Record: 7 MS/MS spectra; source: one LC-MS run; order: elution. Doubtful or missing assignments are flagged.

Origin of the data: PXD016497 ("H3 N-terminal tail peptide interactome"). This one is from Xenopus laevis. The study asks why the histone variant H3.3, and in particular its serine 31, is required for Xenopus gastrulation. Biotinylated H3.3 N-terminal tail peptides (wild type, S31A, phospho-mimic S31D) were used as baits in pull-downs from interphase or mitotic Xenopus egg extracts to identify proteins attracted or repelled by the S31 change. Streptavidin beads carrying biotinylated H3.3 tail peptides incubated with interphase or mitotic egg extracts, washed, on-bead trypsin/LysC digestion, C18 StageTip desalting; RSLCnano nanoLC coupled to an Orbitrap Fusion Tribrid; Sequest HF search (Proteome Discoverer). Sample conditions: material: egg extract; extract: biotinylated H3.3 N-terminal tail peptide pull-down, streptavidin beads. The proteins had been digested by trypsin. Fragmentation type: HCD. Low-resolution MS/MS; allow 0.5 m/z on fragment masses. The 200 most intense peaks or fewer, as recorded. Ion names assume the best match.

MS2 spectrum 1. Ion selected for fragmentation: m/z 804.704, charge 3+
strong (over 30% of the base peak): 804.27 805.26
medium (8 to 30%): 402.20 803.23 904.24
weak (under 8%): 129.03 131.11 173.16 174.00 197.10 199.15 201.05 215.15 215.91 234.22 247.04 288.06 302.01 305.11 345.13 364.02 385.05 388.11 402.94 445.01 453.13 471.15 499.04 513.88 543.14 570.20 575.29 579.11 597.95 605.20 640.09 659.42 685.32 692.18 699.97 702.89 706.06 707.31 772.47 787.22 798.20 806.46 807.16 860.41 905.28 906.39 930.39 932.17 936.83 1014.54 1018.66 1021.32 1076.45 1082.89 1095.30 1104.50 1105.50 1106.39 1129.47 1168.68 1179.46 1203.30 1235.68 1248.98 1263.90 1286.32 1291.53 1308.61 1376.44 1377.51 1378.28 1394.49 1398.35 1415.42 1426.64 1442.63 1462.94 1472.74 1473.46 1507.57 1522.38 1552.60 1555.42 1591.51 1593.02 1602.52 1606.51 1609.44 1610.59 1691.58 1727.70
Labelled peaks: 234.22 y2; 305.11 y3; 605.20 y6; 402.20 y8++; 453.13 y9++; 1104.50 y11; 860.41 y17++; 1082.89 y22++; 247.04 b2; 692.18 b7; 1179.46 b11; 1394.49 b14; 1507.57 b15; 129.03 y1-H2O; 288.06 y3-NH3; 1472.74 y15-H2O; 930.39 y19-H2O++; 445.01 b4-H2O; 1377.51 b14-NH3; 1105.50 y11 isotope
Assignment: MDSEASAKTEEGASITPTGNEASK selected as M+1 [confident, 99%]
Elemental formula: C96H159N27O43S | Explained intensity: 14%

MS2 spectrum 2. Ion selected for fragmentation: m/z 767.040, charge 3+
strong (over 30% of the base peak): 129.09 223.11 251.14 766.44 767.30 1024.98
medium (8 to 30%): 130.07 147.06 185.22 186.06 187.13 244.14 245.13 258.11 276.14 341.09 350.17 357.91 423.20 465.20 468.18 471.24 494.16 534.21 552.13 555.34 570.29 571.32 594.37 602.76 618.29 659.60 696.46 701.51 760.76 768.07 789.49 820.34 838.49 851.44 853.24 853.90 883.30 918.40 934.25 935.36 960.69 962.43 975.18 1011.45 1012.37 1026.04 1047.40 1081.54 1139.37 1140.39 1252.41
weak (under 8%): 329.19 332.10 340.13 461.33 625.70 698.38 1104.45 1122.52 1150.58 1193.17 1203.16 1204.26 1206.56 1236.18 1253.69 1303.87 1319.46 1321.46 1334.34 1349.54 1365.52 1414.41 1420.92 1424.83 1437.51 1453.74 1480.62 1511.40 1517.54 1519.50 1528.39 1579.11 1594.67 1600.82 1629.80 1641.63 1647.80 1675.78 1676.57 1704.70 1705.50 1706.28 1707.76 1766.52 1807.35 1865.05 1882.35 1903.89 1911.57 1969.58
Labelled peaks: 147.06 y1; 276.14 y2; 423.20 y3; 883.30 y7; 1011.45 y8; 1139.37 y9; 570.29 y9++; 1252.41 y10; 1365.52 y11; 1480.62 y12; 853.90 y14++; 918.40 y15++; 975.18 y16++; 1024.98 y17++; 1081.54 y18++; 251.14 b2; 350.17 b3; 465.20 b4; 594.37 b5; 934.25 b8; 468.18 b8++; 1047.40 b9; 129.09 y1-H2O; 258.11 y2-H2O; 534.21 y4-NH3; 332.10 b3-H2O; 223.11 a2; 1140.39 y9 isotope
Assignment: HLVDEPQN(deam)LIKQNCDQFEK [possible, 60%]; alternatively HLVDEPQ(deam)NLIKQNCDQFEK [possible, 40%]
Positional isomers that this scan does not fully resolve.

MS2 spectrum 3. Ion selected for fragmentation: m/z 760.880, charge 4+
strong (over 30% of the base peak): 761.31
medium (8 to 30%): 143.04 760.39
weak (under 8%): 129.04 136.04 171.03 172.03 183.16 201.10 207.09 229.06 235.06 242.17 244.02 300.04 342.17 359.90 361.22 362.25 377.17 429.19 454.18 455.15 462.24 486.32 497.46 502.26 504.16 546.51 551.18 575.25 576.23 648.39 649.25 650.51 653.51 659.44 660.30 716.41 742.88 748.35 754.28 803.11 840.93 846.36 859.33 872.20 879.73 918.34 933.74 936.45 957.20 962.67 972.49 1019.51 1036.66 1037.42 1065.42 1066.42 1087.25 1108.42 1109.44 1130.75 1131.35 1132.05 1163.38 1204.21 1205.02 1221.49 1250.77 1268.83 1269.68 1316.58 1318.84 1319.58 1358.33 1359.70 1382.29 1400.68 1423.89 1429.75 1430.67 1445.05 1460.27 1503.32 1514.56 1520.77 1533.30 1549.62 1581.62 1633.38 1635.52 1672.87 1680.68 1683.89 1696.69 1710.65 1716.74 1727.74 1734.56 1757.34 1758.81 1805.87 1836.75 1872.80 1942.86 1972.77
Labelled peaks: 361.22 y3; 859.33 y8; 1429.75 y13; 872.20 y16++; 936.45 y17++; 1942.86 y18; 972.49 y18++; 648.39 y18+++; 1036.66 y19++; 1087.25 y20++; 1130.75 y21++; 754.28 y21+++; 1204.21 y22++; 803.11 y22+++; 1268.83 y23++; 846.36 y23+++; 933.74 y25+++; 957.20 y26+++; 171.03 b2; 242.17 b3; 504.16 b5; 962.67 b18++; 486.32 b5-H2O; 143.04 a2; 377.17 a4; 136.04 imm Y; 1430.67 y13 isotope
Assignment: GIAYVEFSTEAEANKALEEKQGAEIEGR selected as M+1 [confident, 98%]
Elemental formula: C131H207N35O48 | Explained intensity: 28%

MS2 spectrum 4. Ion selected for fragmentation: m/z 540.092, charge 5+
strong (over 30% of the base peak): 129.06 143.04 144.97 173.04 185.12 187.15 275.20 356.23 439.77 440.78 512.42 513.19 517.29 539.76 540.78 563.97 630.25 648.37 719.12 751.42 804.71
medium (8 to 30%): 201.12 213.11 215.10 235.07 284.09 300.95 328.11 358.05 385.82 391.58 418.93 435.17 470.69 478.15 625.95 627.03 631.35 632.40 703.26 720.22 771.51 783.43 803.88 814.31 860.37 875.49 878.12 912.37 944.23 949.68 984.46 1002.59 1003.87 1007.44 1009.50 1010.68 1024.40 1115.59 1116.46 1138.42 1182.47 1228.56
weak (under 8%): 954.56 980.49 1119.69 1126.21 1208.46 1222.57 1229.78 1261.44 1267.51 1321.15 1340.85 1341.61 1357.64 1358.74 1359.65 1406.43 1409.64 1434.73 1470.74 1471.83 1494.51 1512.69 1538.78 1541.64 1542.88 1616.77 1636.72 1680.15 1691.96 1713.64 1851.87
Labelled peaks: 275.20 y3; 517.29 y5; 630.25 y6; 1002.59 y9; 1115.59 y10; 1228.56 y11; 1357.64 y12; 1470.74 y13; 771.51 y14++; 944.23 y17++; 1009.50 y18++; 719.12 y19+++; 751.42 y20+++; 173.04 b2; 187.15 b4++; 912.37 b17++; 129.06 y1-H2O; 201.12 y2-NH3; 984.46 y9-H2O; 144.97 a2; 875.49 y16++ or y24+++; 631.35 y6 isotope; 1116.46 y10 isotope; 1358.74 y12 isotope; 1471.83 y13 isotope
Assignment: ATISAPHMHAHALELLEDKLIEGAK selected as M+1 [confident, 99%]
Elemental formula: C119H195N33O36S | Explained intensity: 37%

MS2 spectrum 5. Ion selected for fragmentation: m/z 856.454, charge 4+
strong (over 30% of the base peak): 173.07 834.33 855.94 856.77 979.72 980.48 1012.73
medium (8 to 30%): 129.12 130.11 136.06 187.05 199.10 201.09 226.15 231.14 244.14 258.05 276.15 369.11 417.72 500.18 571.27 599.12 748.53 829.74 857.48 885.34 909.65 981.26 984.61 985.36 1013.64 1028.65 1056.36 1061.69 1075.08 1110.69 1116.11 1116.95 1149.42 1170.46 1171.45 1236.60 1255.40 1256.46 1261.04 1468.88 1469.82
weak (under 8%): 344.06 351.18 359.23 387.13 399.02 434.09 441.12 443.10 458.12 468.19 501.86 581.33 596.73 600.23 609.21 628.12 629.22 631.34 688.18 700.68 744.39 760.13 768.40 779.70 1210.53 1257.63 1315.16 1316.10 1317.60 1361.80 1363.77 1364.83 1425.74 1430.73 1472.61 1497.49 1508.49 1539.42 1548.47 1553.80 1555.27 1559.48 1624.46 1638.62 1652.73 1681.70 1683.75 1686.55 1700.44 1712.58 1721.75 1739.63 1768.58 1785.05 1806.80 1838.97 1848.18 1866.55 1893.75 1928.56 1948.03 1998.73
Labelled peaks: 443.10 y4; 500.18 y5; 599.12 y6; 885.34 y17++; 1363.77 y25++; 909.65 y25+++; 1468.88 y27++; 979.72 y27+++; 1012.73 y28+++; 201.09 b2; 258.05 b3; 387.13 b4; 1361.80 b25++; 129.12 y1-H2O; 581.33 y6-H2O; 369.11 b4-H2O; 468.19 b5-H2O; 173.07 a2; 359.23 a4
Assignment: SLGEVPIVETELKKESGELKPEDDVTVGPAQK selected as M+1 [confident, 99%]
Elemental formula: C149H249N37O54 | Explained intensity: 29%

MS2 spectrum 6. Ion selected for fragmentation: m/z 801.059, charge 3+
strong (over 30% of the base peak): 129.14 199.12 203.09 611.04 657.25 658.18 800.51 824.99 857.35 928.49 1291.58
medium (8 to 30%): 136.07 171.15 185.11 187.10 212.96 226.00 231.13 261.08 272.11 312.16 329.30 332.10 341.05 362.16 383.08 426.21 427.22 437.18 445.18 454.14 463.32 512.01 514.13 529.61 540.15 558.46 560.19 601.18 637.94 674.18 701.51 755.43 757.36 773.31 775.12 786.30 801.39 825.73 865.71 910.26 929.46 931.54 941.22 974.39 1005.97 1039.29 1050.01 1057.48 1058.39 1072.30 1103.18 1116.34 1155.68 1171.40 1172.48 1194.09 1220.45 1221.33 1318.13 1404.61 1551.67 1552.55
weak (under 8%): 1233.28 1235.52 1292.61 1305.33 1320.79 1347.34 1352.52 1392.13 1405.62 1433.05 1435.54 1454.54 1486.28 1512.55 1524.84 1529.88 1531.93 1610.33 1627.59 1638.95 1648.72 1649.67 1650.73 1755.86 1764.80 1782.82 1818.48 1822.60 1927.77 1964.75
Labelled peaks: 261.08 y3; 332.10 y4; 445.18 y5; 560.19 y6; 657.25 y7; 329.30 y7++; 786.30 y8; 857.35 y9; 928.49 y10; 1057.48 y11; 1171.40 y12; 1627.59 y16; 1050.01 y21++; 231.13 b2; 674.18 b7; 773.31 b8; 1116.34 b11; 129.14 y1-H2O; 187.10 y2-NH3; 212.96 b2-H2O; 514.13 b5-H2O; 1454.54 b14-H2O; 203.09 a2; 658.18 y7 isotope; 929.46 y10 isotope; 1058.39 y11 isotope
Assignment: MVATEAAVVDELNEAAEPDLAGGK selected as M+1 [confident, 99%]
Elemental formula: C101H166N26O39S | Explained intensity: 39%

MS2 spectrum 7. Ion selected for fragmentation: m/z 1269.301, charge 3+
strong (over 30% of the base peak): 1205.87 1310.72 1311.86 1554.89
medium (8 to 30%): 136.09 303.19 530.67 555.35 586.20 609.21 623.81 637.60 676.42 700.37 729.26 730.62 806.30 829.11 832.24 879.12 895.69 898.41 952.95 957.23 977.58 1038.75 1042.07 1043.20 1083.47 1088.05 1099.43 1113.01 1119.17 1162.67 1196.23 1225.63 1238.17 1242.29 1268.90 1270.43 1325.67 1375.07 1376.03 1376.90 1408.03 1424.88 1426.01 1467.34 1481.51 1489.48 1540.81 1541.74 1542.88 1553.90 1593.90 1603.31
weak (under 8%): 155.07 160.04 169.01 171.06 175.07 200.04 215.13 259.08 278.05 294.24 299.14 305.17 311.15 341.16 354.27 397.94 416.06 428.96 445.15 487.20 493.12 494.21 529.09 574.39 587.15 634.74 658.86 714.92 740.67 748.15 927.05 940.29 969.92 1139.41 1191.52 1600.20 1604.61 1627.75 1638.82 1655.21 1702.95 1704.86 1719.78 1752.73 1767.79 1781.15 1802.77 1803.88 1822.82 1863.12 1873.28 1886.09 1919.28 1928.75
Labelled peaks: 175.07 y1; 303.19 y2; 832.24 y7; 879.12 y15++; 1042.07 y17++; 1099.43 y18++; 1205.87 y20++; 1310.72 y22++; 1375.07 y23++; 1424.88 y24++; 1489.48 y25++; 1553.90 y26++; 1603.31 y27++; 1702.95 y29++; 957.23 b9; 1704.86 b16-H2O; 215.13 a2; 136.09 imm Y
Assignment: IESAQAVEEVEPLPDDYYTRPINLTEVTTLDQR selected as M+1 [probable, 90%]
Elemental formula: C166H262N42O60 | Explained intensity: 28%